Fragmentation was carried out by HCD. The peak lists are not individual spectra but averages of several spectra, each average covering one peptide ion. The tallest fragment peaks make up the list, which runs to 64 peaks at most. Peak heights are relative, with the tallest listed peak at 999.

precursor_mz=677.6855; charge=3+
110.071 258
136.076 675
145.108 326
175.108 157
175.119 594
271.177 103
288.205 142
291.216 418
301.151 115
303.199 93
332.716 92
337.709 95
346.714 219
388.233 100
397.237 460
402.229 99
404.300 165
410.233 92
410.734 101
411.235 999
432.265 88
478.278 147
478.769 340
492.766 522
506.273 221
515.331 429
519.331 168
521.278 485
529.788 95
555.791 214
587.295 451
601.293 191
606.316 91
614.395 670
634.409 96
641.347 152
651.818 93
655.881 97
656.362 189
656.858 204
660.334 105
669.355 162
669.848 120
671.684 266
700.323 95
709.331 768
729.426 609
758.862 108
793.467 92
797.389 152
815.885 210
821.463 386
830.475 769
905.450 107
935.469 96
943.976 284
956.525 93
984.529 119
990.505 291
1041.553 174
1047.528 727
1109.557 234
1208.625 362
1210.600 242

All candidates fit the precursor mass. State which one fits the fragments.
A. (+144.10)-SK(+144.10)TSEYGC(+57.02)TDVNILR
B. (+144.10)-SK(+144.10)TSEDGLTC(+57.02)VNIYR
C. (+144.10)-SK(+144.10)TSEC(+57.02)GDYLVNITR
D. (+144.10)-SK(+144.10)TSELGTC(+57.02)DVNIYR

(A)

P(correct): 99%
Assigned peaks: imm Y at 136.076 | whole tag at 145.108 | y_1 at 175.119 | y_2-NH3 at 271.177 | y_2 at 288.205 | b_3(2+) at 303.199 | b_4-H2O(2+) at 337.709 | b_4(2+) at 346.714 | b_5-H2O(2+) at 402.229 | b_5(2+) at 411.235 | b_6(2+) at 492.766 | y_4 at 515.331 | b_7(2+) at 521.278 | b_8(2+) at 601.293 | y_5 at 614.395 | b_9(2+) at 651.818 | prec-H2O(3+) at 671.684 | b_10-H2O(2+) at 700.323 | b_10(2+) at 709.331 | y_6 at 729.426 | b_11(2+) at 758.862 | a_5 at 793.467 | b_12(2+) at 815.885 | b_5 at 821.463 | y_7 at 830.475 | a_6 at 956.525 | b_6 at 984.529 | y_8 at 990.505 | b_7 at 1041.553 | y_9 at 1047.528 | y_10 at 1210.600